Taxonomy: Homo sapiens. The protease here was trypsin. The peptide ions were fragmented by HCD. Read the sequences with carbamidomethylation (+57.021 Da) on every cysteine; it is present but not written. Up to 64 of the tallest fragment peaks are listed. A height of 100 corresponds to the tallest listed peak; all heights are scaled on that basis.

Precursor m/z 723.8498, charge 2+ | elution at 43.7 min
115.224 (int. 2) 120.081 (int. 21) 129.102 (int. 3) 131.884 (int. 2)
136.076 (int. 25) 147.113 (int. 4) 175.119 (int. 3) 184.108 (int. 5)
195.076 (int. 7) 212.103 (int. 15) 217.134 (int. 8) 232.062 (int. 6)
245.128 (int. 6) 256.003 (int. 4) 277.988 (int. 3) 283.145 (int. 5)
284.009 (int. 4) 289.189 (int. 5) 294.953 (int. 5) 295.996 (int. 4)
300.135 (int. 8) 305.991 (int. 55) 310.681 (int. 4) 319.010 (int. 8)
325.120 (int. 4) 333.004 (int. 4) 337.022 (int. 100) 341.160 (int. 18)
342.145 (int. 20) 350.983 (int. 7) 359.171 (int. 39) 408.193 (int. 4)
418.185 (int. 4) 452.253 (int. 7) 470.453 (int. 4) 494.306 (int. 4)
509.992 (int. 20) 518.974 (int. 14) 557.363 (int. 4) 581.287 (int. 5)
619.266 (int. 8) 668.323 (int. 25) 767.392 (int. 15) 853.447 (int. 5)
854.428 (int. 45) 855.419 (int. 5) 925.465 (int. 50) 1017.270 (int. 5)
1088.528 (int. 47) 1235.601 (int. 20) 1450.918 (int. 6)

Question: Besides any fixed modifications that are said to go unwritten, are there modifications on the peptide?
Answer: Yes, as follows: deamidation on Q9.

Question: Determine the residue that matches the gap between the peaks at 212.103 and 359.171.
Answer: Here the gap is 147.068, a match for phenylalanine (F) with its residue mass of 147.068.

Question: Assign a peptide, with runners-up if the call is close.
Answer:
1. NPFYASVSQ[Deamidated]YAAK [99%]

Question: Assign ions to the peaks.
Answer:
m/z 925.465: y(9)+
m/z 1088.528: y(10)+
m/z 854.428: y(8)+
m/z 359.171: b(3)+
m/z 136.076: Imm-Y
m/z 668.323: y(6)+
m/z 120.081: Imm-F
m/z 342.145: b(3)-NH3+
m/z 1235.601: y(11)+
m/z 341.160: b(3)-H2O+
m/z 767.392: y(7)+
m/z 212.103: b(2)+
m/z 217.134: internal-PF-CO
m/z 452.253: y(4)+
m/z 195.076: b(2)-NH3+
m/z 245.128: internal-PF
m/z 289.189: y(3)+
m/z 581.287: y(5)+
m/z 184.108: a(2)+
m/z 408.193: internal-PFY
m/z 147.113: y(1)+
m/z 129.102: y(1)-H2O+